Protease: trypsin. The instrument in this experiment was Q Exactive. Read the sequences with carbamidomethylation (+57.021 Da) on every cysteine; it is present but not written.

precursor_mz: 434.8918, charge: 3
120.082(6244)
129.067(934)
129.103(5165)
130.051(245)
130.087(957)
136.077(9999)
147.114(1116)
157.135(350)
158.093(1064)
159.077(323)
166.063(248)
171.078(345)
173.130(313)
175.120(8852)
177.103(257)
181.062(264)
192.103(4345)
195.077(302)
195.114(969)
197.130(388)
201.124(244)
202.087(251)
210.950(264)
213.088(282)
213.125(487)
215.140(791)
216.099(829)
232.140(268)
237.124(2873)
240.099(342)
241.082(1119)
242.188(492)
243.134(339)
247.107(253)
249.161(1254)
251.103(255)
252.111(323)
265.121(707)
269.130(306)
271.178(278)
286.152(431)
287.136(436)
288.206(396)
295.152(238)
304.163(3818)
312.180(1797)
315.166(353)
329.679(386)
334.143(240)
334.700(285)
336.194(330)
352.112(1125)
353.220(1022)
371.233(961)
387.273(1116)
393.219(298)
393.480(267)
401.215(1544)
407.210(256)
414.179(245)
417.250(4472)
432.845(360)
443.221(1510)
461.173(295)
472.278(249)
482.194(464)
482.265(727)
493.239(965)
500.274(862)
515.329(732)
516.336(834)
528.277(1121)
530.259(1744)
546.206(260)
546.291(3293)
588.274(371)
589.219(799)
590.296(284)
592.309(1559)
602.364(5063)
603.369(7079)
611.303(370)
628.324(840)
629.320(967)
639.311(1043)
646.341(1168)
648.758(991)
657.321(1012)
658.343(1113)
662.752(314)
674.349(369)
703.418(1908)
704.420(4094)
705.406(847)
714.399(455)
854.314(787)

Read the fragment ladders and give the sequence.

The precursor is at m/z 434.8918, its charge is 3+, and its neutral mass is 1301.654 Da.

y ions: C-terminus first, starting mass water plus a proton (19.018):
y1 175.120: +156.102 = R
y2 304.163: +129.043 = E
y3 417.250: +113.087 = L/I
y4 546.291: +129.041 = E
y5 674.349: +128.058 = Q
Delta (MH+ - last y): 628.31 = a gap (residues unknown)

b-ion ladder, read starting at the N-terminus, from a single proton (1.007):
b2 242.188: +241.181 = a gap that fits K + L/I (order open)
b3 371.233: +129.045 = E
b4 500.274: +129.041 = E
b5 629.320: +129.046 = E

Together the steps give {241.181}EEEQELER, with each open stretch written as its mass. Read L as L or I.

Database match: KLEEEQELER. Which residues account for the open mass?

KL accounts for the 241.181 gap (calc. 241.179).
The whole peptide comes to 1301.646 Da, against 1301.654 measured.

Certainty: confident
Marked peaks: 158.093: y1-NH3; 175.120: y1; 242.188: b2; 286.152: y2-H2O; 287.136: y2-NH3; 304.163: y2; 315.166: b5(2+); 353.220: b3-H2O; 371.233: b3; 417.250: y3; 472.278: a4; 482.265: b4-H2O; 500.274: b4; 528.277: y4-H2O; 546.291: y4; 611.303: b5-H2O; 629.320: b5; 657.321: y5-NH3; 674.349: y5